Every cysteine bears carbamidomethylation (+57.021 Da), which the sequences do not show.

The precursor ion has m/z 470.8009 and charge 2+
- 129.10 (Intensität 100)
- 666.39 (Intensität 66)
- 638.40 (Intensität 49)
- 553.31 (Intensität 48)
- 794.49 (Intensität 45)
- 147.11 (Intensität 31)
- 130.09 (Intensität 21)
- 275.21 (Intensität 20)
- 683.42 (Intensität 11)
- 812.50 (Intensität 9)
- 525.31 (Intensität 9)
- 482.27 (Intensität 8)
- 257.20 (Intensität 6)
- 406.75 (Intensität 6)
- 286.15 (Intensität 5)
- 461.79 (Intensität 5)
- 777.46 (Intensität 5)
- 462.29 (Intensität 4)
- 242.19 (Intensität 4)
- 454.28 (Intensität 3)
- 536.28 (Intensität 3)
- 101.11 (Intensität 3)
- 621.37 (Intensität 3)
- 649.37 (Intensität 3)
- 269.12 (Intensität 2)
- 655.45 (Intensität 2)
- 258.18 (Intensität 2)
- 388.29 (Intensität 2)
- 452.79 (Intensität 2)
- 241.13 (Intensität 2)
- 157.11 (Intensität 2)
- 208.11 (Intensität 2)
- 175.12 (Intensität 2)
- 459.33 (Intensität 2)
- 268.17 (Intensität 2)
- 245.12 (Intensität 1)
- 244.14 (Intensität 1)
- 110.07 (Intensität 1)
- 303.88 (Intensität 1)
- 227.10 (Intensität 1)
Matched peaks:
imm K 101.11
y1-18 129.10
y1-17 130.09
y1 147.11
internal-EP 227.10
internal-IK 242.19
y2-18 257.20
y2-17 258.18
internal-PVA 268.17
b2-17 269.12
y2 275.21
b2 286.15
y3 388.29
a4 454.28
y4 459.33
parent-18^2 461.79
parent-17^2 462.29
b4 482.27
a5 525.31
b5-17 536.28
b5 553.31
a6 638.40
b6-17 649.37
y6 655.45
b6 666.39
b7-17 777.46
b7 794.49
Putative peptide: REPVAIKK
Conf.: firm
Molecular formula: C42H77N13O11; Error: +0.7 ppm; Explained intensity: 91%; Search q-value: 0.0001; From protein: Titin (TTN, Q8WZ42); Protein positions: 4044-4051; Taxon: Homo sapiens; Neutral mass: 939.587 Da; Stretches of unproven order: R1-E2, P3-V4

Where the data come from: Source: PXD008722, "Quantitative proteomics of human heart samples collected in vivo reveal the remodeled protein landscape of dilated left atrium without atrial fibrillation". Material from Homo sapiens was analysed. Sample conditions: material: right atrium biopsy; clinical group: mitral valve regurgitation; fraction: 4. Protease for the digest: trypsin. Spectra were acquired by HCD fragmentation; the instrument was Q Exactive.